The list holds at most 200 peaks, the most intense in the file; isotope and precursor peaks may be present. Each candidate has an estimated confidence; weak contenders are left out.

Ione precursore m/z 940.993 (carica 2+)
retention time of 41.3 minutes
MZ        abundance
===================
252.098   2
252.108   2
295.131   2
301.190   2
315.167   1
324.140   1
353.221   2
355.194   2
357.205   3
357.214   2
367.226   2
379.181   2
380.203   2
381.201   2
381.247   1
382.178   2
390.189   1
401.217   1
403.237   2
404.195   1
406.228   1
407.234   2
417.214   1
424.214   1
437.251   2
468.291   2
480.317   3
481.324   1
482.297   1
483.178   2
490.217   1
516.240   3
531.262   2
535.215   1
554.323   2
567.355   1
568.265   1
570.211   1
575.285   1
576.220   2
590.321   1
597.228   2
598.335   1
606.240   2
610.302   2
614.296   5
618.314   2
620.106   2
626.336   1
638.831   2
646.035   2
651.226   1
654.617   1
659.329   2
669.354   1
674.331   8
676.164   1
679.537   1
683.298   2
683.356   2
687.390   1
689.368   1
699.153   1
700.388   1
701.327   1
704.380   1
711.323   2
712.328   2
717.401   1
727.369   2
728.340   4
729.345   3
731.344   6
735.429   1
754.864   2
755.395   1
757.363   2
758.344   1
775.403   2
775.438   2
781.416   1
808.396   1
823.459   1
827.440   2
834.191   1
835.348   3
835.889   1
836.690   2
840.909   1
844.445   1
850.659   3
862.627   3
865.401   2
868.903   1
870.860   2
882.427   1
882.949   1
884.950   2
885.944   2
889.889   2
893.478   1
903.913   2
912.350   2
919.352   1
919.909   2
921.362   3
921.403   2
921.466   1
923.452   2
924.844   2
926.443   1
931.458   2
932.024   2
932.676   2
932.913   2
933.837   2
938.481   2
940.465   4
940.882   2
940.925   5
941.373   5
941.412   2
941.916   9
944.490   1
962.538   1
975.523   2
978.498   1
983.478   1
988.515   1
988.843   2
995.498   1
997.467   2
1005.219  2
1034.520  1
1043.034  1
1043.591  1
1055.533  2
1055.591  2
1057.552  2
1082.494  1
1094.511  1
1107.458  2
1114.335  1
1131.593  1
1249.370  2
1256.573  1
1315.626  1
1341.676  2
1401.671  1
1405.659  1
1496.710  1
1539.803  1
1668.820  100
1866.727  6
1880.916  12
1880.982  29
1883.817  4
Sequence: IVPGLSC(+57.02)VNPLGGPDVMR
Confidence: 90%
PTMs: carbamidomethylation on C7; Chemical formula: C81H137N23O24S2; Monoisotopic mass: 1879.9648 Da; Matched intensity: 38%; Bonds covered: 8 of 17; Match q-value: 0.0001; Species: Caulobacter vibrioides; Neutral mass: 1879.971 Da
Fragment assignments:
674.33  y6
731.34  y7
844.45  y8
1055.53  y10
1401.67  y13
701.33  y13^2
1668.82  y16
480.32  b5
567.36  b6
727.37  b7
1496.71  y14-18
923.45  b9-17
1880.98  p
614.30  internal PGLSC(+57.02)V
481.32  b5 isotope

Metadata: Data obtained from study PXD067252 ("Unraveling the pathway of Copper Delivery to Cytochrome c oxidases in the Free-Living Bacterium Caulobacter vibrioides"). Species sampled: Caulobacter vibrioides NA1000. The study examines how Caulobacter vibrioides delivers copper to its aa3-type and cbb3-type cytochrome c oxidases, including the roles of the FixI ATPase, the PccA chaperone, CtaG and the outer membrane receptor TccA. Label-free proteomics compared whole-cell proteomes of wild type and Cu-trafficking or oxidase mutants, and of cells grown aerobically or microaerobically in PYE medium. Sample details: strain: NA1000; material: whole cells. Protease: trypsin. The peptides were measured on timsTOF Pro.